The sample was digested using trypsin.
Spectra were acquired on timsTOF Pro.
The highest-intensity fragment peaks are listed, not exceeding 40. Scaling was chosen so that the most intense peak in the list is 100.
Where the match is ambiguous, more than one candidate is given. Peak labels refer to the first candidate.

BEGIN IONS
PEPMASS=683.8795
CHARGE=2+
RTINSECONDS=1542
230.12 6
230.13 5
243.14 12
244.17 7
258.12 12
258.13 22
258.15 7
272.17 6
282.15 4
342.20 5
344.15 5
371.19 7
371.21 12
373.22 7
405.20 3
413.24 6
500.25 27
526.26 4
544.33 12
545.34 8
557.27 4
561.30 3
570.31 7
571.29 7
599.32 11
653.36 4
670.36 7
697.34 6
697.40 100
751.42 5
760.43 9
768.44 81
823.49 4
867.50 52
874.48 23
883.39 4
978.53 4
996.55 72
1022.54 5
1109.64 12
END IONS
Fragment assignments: 230.13: a2; 258.13: b2; 272.17: y2; 342.20: internal-IEV; 371.21: b3; 373.22: y3; 413.24: internal-IEVA; 500.25: b4; 599.32: b5; 670.36: b6; 697.40: y6; 751.42: y7-NH3; 768.44: y7; 867.50: y8; 978.53: y9-H2O; 996.55: y9; 1109.64: y10
Possible sequences:
#1 AWIEVAPLNTPR	99%
Molecular formula: C63H99N17O17
Calculated mass: 1365.7405 Da
Error: +2.9 ppm
Explained intensity: 73%
Backbone bonds with an ion: 7 of 11
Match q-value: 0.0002
Protein match: Kelch protein K13, putative (PBANKA_1356700, A0A509ATG1)